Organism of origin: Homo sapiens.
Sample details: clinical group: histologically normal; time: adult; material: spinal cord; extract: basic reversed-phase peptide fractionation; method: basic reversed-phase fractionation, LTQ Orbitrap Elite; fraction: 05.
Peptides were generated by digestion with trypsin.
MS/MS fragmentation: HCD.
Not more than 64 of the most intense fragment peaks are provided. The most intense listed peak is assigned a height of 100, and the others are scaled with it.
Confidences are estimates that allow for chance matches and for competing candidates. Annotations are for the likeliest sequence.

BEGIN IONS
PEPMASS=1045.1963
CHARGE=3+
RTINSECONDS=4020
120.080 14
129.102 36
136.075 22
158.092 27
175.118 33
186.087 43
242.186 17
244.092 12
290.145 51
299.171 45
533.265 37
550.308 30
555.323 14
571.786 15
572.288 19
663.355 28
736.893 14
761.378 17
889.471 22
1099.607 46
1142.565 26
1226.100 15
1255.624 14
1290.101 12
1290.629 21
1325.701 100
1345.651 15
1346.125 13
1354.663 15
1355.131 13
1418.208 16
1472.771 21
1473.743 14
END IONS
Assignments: imm. F = 120.080, imm. Y = 136.075, a2+ = 158.092, y1+ = 175.118, b2+ = 186.087, int(LK) = 242.186, int(NE) = 244.092, y2+ = 290.145, b3+ = 299.171, y4+ = 533.265, y9++ = 550.308, b5+ = 555.323, b10++ = 571.786, b10++ iso1 = 572.288, y11++ = 663.355, y12++ = 736.893, y6+ = 761.378, y7+ = 889.471, y9+ = 1099.607, b10+ = 1142.565, y11+ = 1325.701, y22-NH3++ = 1345.651, y23++ = 1418.208, y12+ = 1472.771
Proposed sequence: NALKQETEVELYNEFPEPIKLDKN(deam)DR (90%)
Molecular formula: C138H217N35O48
Theoretical neutral mass: 3132.5615 Da
Share of listed intensity explained: 82%